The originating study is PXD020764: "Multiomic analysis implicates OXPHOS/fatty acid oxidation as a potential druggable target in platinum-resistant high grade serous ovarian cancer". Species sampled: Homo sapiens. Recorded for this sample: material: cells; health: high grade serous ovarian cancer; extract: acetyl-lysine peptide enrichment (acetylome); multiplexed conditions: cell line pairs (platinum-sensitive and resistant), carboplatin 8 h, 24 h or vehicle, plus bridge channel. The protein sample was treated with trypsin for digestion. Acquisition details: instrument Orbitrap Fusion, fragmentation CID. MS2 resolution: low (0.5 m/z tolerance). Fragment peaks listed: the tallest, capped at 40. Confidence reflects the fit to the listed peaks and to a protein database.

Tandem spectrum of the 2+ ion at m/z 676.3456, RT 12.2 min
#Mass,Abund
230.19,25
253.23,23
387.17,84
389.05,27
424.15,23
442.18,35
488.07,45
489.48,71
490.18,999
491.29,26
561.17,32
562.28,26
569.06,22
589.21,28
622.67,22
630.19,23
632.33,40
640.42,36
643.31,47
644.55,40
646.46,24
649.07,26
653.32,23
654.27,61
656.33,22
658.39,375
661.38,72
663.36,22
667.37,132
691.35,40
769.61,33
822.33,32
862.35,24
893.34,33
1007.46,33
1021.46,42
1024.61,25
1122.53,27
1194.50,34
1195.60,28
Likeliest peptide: (tmt)-TSGSEMANK(ac)R (prob. 99%)
Mods: a TMT 6/10/11-plex tag on the N-terminus and acetylation on K9
Elemental formula: C51[13C]4H95N16[15N]O20S
Calculated mass: 1350.6765 Da
Matched intensity: 22%
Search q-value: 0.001
From protein: Transcriptional regulator Kaiso (ZBTB33, Q86T24)
Organism: Homo sapiens
Stretches of unproven order: S2-S4, K9-R10
Matched peaks: y6-H2O++ or y6-NH3++ 387.17; y3-NH3 442.18; b4 562.28; y5-H2O 643.31; y5 661.38; a5 663.36; parent-H2O++ 667.37; b5 691.35; b6 822.33; b7 893.34; b8 1007.46; y9 1021.46